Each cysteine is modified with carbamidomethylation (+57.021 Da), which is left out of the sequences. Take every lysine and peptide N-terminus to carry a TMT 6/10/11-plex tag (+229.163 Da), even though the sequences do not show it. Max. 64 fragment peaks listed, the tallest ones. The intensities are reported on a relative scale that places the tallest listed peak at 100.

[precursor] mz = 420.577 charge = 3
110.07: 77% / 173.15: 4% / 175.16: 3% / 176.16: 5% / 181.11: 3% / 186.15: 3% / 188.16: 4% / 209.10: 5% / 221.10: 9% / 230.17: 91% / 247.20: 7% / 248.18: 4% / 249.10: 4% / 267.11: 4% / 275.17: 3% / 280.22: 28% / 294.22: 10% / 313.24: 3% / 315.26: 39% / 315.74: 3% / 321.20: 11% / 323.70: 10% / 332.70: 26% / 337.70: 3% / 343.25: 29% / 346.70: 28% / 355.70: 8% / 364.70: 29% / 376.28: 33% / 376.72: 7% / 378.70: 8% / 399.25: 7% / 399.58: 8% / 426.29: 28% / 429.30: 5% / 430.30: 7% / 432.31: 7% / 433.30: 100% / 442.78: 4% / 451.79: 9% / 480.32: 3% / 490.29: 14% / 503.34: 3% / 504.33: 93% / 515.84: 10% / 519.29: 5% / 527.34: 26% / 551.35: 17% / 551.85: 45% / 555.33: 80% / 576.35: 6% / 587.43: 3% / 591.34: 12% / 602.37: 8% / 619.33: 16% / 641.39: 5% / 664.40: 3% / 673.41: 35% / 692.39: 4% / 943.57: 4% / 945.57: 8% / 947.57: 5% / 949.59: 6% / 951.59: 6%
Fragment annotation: y1 +K at 376.28 | y2 +G at 433.30 | y3 +A at 504.33 | y4 +H at 641.39 | y4^2+ at 321.20 | b1 +I at 343.25 | b2 +M[Oxidation] at 490.29 | b3 +E at 619.33 | b4^2+ +H at 378.70 | y5-H2O^2+ at 376.72 | b2-CH4SO at 426.29 | b3-CH4SO at 555.33 | b4-CH4SO at 692.39 | a1 at 315.26 | a3 at 591.34 | precursor-CH4SO^3+ at 399.25 | HA-CO internal at 181.11 | HA internal at 209.10 | EH-H2O internal at 249.10 | EH internal at 267.11 | H immonium at 110.07 | cleaved tag at 230.17 | precursor-CH4SO^3+ isotope at 399.58
Rank 1: IM[Oxidation]EHAGK
Confidence in the match: 0.99
Modifications: oxidation on M2 | Chemical formula: C49[13C]8H96N12[15N]2O15S | Bonds covered: 6 of 6 | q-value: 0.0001 | Residues whose order the peaks leave open: none

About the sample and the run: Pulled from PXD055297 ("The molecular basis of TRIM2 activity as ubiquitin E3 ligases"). The study covers Homo sapiens and Mus musculus. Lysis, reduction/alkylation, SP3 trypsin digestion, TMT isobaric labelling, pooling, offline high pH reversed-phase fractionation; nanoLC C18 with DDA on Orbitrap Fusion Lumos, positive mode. Sample details: method: TMT isobaric labelling, high pH reversed-phase fractionation, nanoLC-MS/MS DDA; fraction: fraction 11. The digesting enzyme was trypsin. Fragmentation by HCD.